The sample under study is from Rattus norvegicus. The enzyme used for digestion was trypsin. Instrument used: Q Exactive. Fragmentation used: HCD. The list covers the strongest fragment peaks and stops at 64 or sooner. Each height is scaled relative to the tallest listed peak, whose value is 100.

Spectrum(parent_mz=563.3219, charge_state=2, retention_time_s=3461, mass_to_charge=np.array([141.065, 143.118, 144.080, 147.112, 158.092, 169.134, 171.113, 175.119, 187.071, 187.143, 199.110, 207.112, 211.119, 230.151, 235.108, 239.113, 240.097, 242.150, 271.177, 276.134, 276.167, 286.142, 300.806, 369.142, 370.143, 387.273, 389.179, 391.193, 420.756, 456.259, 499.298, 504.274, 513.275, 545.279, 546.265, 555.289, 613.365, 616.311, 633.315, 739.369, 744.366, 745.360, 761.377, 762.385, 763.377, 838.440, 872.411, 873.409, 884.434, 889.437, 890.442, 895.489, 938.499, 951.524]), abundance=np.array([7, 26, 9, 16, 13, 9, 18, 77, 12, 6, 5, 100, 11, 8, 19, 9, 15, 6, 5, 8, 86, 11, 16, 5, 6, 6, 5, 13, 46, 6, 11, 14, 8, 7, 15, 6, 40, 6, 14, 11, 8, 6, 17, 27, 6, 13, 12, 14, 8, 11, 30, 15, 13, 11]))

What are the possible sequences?
GLDARPEVIR
Est. probability: 99%

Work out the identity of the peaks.
143.118 a2, 158.092 y1-NH3, 171.113 b2, 175.119 y1, 271.177 y2-NH3, 286.142 b3, 387.273 y3, 420.756 y7(2+), 456.259 internal-LDAR, 513.275 b5, 613.365 y5, 739.369 b7, 838.440 b8, 938.499 y8-NH3, 951.524 b9